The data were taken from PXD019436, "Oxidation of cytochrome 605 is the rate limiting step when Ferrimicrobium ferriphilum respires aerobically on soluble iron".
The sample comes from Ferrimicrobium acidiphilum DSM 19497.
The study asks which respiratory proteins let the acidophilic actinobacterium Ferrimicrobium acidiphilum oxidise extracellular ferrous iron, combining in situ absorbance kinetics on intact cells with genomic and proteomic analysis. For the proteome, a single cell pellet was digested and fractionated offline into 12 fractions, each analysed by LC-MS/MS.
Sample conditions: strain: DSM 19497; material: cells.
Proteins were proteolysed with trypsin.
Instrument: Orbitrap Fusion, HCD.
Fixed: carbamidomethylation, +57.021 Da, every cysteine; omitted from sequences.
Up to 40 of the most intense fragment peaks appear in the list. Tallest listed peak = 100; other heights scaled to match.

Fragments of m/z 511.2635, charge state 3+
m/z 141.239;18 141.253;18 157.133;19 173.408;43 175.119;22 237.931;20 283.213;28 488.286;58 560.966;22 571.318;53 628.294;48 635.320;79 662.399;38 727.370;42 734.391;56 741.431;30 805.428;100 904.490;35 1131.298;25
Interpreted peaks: 157.133 is a2, 175.119 is y1, 488.286 is y4, 571.318 is y5-CH4SO, 628.294 is b7, 635.320 is y5, 727.370 is b8, 734.391 is y6, 741.431 is y7-CH4SO, 805.428 is y7, 904.490 is y8
Candidate: IAEDAGAVAVM[Oxidation]ALER
Estimated probability: 90%
Calculated monoisotopic mass: 1530.7712 Da | Mass error: -1.6 ppm | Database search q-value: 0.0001 | Source protein: Pyridoxal 5'-phosphate synthase subunit PdxS (pdxS, A0A0D8FYU8) | Protein positions: 35-49 | Organism: Ferrimicrobium acidiphilum | Observed mass: 1530.769 Da | Residues whose order the peaks leave open: I1-A7, A12-E14